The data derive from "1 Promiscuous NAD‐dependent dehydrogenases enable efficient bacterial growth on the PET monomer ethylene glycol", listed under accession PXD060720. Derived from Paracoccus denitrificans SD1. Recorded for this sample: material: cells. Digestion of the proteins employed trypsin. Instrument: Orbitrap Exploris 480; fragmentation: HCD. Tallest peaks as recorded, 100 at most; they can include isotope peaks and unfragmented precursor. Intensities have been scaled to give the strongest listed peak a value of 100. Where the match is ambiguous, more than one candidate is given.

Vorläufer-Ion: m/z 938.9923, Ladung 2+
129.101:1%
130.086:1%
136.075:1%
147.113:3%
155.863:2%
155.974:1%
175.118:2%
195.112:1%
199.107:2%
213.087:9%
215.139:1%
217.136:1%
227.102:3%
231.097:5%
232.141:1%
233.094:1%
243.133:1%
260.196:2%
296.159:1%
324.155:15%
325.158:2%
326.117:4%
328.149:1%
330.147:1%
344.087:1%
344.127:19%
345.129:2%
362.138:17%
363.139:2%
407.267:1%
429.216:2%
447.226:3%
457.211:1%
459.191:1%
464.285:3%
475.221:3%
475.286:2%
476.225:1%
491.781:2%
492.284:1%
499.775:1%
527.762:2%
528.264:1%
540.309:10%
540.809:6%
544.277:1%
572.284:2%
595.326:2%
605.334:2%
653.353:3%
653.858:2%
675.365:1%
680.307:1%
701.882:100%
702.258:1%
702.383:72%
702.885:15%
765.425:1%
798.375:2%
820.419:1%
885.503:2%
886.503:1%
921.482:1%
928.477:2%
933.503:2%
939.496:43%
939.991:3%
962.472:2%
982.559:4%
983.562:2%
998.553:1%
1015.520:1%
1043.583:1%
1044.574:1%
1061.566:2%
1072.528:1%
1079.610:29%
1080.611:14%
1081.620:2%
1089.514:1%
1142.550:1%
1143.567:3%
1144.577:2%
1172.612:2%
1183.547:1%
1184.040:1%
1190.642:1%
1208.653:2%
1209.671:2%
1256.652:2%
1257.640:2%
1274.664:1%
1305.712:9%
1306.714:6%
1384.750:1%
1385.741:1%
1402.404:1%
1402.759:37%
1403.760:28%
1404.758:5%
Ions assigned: 147.11 y1+ +K, 260.20 y2+ +I, 475.29 y5+ +SGA, 675.37 y7+ +AE, 885.50 y9+ +PL, 982.56 y10+ +P, 491.78 y10++, 1079.61 y11+ +P, 540.31 y11++, 1208.65 y12+ +E, 1305.71 y13+ +P, 653.35 y13++, 1402.76 y14+ +P, 701.88 y14++, 231.10 b2+ +ET, 362.14 b3+ +M, 475.22 b4+ +L, 798.38 b7+ +PPE, 129.10 y1-H2O+, 130.09 y1-NH3+, 1190.64 y12-H2O+, 1384.75 y14-H2O+, 213.09 b2-H2O+, 344.13 b3-H2O+, 457.21 b4-H2O+, 447.23 a4+, 195.11 PP internal, 199.11 PE-CO internal, 227.10 PE internal, 233.09 TM internal, 324.16 PPE internal, 325.16 PPE internal isotope, 345.13 b3-H2O+ isotope, 363.14 b3+ isotope, 476.23 b4+ isotope, 492.28 y10++ isotope, 540.81 y11++ isotope, 653.86 y13++ isotope, 702.38 y14++ isotope, 702.89 y14++ 2nd isotope, 886.50 y9+ isotope, 983.56 y10+ isotope, 1080.61 y11+ isotope, 1081.62 y11+ 2nd isotope, 1306.71 y13+ isotope, 1385.74 y14-H2O+ isotope, 1403.76 y14+ isotope, 1404.76 y14+ 2nd isotope
Leading candidate: ETMLPPEPPPLAESGAIK (0.99)
Mods: none; Formula: C84H137N19O27S; Monoisotopic mass: 1875.9652 Da; Precursor mass error: +2.6 ppm; Explained intensity: 80%; Bonds covered: 12 of 17; From protein: L-glutamate ABC transporter membrane protein / L-asparagine ABC transporter membrane protein / L-glutamine ABC transporter membrane protein / L-aspartate ABC transporter membrane protein (Pden_0795, A1B063); Neutral mass: 1875.970 Da